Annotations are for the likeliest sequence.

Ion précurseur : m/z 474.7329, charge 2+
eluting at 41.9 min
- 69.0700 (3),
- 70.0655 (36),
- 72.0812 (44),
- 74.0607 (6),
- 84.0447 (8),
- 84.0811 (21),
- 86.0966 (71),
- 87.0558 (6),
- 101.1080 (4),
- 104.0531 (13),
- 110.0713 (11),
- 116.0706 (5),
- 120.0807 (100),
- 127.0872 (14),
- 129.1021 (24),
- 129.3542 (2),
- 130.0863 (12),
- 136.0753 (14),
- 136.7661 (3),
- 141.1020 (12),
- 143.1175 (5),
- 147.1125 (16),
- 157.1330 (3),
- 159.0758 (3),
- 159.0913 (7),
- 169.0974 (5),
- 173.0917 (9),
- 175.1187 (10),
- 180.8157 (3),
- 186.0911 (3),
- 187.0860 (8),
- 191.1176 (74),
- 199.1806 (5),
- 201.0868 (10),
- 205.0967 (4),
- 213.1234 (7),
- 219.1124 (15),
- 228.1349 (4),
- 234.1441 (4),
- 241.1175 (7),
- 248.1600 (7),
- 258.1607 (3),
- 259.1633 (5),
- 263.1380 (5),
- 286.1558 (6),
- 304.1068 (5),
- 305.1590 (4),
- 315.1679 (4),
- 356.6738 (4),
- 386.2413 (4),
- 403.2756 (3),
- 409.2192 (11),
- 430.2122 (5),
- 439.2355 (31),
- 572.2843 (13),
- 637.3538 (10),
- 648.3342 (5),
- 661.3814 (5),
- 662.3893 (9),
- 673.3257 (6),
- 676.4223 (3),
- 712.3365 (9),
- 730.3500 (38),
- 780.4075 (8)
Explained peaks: 120.0807: imm F | 191.1176: a2 | 730.3500: y6 | 219.1124: b2 | 136.0753: imm Y | 572.2843: y4 | 409.2192: y3 | 175.1187: y1 | 712.3365: y6-H2O | 673.3257: y5 | 74.0607: imm T | 430.2122: y7-H2O^2 | 356.6738: y6-H2O^2 | 305.1590: y2-NH3
Rank 1: AFGTYSFR (confidence 0.99)
Mods: none
Monoisotopic mass: 947.4501 Da
Mass error: +1.2 ppm
Backbone bonds with an ion: 5 of 7
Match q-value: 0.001
Order not shown by the fragments: A1-F2, S6-F7

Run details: Sample from Maribacter sp. MAR_2009_72. Sample details: strain: MAR_2009_72 (DSM 29384); material: cells; medium: HaHa_100V with 0.3 g/L casamino acids; treatment: galactose; dose: 2 g/L; time: harvest at OD600 0.25. Digestion was done with trypsin. Spectra were recorded on Q Exactive HF using HCD fragmentation.